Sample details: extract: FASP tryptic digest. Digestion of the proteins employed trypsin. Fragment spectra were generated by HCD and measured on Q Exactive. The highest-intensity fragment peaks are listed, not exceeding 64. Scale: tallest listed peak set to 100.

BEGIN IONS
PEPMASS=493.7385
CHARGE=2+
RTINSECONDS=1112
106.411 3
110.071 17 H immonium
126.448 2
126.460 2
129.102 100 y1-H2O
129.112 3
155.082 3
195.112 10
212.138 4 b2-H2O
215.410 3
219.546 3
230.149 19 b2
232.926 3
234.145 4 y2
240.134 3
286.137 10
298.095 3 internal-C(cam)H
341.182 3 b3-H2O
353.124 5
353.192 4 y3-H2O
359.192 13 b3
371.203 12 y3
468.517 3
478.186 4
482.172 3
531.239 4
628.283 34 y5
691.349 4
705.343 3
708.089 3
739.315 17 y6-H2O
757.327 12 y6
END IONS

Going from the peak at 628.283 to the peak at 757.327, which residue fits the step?
The difference is 129.044, which corresponds to glutamate (E), residue mass 129.043.

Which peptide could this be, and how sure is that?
{"TKEPC(cam)HSK": 0.99}